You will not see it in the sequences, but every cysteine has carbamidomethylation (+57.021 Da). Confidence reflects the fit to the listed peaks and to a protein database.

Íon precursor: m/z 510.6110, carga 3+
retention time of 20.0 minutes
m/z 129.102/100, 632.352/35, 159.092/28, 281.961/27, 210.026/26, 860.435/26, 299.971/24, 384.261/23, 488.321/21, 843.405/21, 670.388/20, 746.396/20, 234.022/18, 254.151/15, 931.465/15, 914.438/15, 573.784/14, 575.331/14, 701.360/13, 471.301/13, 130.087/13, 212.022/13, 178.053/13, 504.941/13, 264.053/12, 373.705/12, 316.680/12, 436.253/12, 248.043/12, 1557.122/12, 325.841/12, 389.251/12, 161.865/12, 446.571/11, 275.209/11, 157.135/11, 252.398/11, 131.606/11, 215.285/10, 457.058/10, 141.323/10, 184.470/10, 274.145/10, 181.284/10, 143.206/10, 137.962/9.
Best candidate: KAALSQANNGWNKK
Confidence: confident, 99%
Alternatives: none in contention
Modified residues: none
Molecular formula: C66H108N22O20
Calculated mass: 1528.8110 Da
Error: +0.1 ppm
Backbone bonds with an ion: 9 of 13
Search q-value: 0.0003
Protein: Coilin (COIL, Q8RWK8)
Position in protein: 564-577
Order taken from the database: A2-L4, S5-Q6
Explained peaks:
mz,ion
275.209,y2
389.251,y3
575.331,y4
632.352,y5
316.680,y5++
746.396,y6
373.705,y6++
860.435,y7
931.465,y8
573.784,y10++
701.360,y13++
384.261,b4
670.388,b7
129.102,y1-H2O
130.087,y1-NH3
843.405,y7-NH3
914.438,y8-NH3
254.151,b3-NH3
504.941,precursor-NH3+++
159.092,W immonium

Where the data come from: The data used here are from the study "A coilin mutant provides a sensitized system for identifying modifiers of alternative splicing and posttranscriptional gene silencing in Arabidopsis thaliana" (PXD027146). The material is from Arabidopsis thaliana. Immunoprecipitation-mass spectrometry was used to find proteins that interact with coilin in Arabidopsis. Transgenic seedlings expressing epitope-tagged coilin (coilin-FLAG, FLAG-coilin or coilin-mRed) were used as bait, with anti-FLAG or RFP-trap pull-downs. Experimental condition: strain: Col-0; material: seedlings; time: 2 weeks old. Protein cleavage by trypsin. Spectra were recorded on Q Exactive using HCD fragmentation.